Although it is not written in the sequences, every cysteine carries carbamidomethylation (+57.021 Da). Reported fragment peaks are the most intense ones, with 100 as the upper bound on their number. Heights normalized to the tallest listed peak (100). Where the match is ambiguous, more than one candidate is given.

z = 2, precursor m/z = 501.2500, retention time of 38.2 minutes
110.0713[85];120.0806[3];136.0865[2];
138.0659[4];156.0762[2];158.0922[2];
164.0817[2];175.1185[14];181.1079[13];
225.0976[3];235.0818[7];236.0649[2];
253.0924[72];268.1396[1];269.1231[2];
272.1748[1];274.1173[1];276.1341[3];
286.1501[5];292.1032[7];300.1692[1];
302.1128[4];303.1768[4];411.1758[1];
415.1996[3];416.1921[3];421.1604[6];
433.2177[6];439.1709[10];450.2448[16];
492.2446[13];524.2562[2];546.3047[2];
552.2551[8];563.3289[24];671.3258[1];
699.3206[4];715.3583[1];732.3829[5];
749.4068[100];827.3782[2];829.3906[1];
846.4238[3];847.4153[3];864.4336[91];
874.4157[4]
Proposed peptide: HDWLFQR
Estimated probability: 99%
Chemical formula: C47H64N14O11 | Theoretical neutral mass: 1000.4879 Da | Backbone bonds with an ion: 6 of 6 | From protein: Alpha-protein kinase 1 (ALPK1, Q96QP1) | Location: 989-995
Fragment ions: 175.1185 is y1, 303.1768 is y2, 450.2448 is y3, 563.3289 is y4, 749.4068 is y5, 864.4336 is y6, 253.0924 is b2, 439.1709 is b3, 552.2551 is b4, 699.3206 is b5, 827.3782 is b6, 158.0922 is y1-NH3, 286.1501 is y2-NH3, 433.2177 is y3-NH3, 546.3047 is y4-NH3, 732.3829 is y5-NH3, 846.4238 is y6-H2O, 847.4153 is y6-NH3, 235.0818 is b2-H2O, 421.1604 is b3-H2O, 225.0976 is a2, 411.1758 is a3, 524.2562 is a4, 671.3258 is a5, 492.2446 is precursor-H2O++, 272.1748 is WL-CO internal, 274.1173 is DW-CO internal, 276.1341 is FQ internal, 300.1692 is WL internal, 302.1128 is DW internal, 415.1996 is DWL internal, 110.0713 is Imm-H, 120.0806 is Imm-F

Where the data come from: Sample species: Homo sapiens. Enzyme: trypsin. Fragmented by HCD.